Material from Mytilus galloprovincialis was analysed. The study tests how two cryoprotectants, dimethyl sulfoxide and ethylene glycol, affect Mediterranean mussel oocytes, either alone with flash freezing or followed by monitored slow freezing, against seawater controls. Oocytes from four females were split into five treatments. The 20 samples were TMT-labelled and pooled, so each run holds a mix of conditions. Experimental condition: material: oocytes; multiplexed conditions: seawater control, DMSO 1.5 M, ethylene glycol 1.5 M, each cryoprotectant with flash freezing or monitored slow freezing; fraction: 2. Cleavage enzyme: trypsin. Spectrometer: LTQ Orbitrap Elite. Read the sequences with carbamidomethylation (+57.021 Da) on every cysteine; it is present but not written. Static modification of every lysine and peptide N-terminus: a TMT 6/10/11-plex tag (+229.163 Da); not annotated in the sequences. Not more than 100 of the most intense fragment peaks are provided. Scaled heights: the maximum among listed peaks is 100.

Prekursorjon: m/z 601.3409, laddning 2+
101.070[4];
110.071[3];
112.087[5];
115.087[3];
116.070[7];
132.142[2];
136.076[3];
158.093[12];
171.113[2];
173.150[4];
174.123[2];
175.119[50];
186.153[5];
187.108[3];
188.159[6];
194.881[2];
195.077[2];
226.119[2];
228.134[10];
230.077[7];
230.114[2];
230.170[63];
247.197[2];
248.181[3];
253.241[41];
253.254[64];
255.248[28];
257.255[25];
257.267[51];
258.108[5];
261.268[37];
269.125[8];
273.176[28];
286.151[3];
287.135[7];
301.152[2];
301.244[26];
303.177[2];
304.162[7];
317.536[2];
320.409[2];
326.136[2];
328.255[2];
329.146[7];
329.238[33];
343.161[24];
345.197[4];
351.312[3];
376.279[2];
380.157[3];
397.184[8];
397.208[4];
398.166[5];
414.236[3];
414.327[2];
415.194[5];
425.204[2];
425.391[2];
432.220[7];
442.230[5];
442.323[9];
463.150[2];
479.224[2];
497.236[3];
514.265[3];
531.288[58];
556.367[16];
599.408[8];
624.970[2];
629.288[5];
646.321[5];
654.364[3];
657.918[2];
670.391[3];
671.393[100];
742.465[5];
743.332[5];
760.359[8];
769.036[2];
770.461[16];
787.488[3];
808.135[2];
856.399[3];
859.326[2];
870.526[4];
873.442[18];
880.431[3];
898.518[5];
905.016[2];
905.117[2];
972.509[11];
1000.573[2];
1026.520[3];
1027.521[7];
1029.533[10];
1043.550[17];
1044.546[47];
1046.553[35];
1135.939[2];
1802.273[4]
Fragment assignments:
imm Q	101.07
imm R-NH3	112.09
y1-NH3	158.09
y1	175.12
intact tag	230.17
y2-H2O	286.15
y2-NH3	287.14
a1	301.24
y2	304.16
internal-NDV	329.15
b1	329.24
internal-LND	343.16
a2	414.33
y3-NH3	415.19
y3	432.22
internal-LNDV	442.23
b2	442.32
y4-NH3	514.27
y4	531.29
b3	556.37
y5-NH3	629.29
y5	646.32
b4-NH3	654.36
b4	671.39
a5	742.47
y6-NH3	743.33
y6	760.36
b5	770.46
a6	870.53
y7	873.44
b6	898.52
Candidate sequences:
1. VLNDVQER - 0.99
PTMs: only the fixed ones
Elemental formula: C48[13C]4H89N14[15N]O17
Calculated monoisotopic mass: 1200.6665 Da
Precursor error: +0.6 ppm
Intensity explained: 47%
Neutral mass: 1200.667 Da
Order not shown by the fragments: none